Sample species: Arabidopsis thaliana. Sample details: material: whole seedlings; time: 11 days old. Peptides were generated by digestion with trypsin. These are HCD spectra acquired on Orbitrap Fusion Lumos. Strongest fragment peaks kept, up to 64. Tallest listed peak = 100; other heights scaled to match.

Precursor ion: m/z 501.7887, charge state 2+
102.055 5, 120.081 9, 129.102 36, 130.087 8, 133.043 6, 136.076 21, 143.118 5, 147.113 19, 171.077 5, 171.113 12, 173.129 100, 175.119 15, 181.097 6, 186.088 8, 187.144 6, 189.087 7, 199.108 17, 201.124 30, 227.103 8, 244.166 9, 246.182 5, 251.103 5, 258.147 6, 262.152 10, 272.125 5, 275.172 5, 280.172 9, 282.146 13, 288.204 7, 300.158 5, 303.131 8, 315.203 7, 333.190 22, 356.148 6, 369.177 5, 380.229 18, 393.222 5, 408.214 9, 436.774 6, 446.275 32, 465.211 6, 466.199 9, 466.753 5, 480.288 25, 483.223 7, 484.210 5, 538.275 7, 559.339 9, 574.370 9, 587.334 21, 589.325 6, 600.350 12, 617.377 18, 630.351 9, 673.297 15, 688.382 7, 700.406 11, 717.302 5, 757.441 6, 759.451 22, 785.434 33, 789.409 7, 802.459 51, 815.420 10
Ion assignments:
y1: 175.119
y2: 262.152
y3: 333.190
y4: 446.275
y5: 617.377
y7: 802.459
b2: 201.124
b3: 258.147
y5-NH3: 600.350
y7-NH3: 785.434
y7-NH3++: 393.222
b4-NH3: 369.177
a2: 173.129
internal-LG-CO: 143.118
internal-LG: 171.113
internal-GQ: 186.088
Suggested sequence: SLGQK[Carbamyl]LASR, probability 90%
PTMs: carbamylation on K5; Formula: C41H75N15O14; Error: +1.1 ppm; Backbone bonds with an ion: 7 of 8; Measured neutral mass: 1001.563 Da; Residues the ladder does not order: S1-L2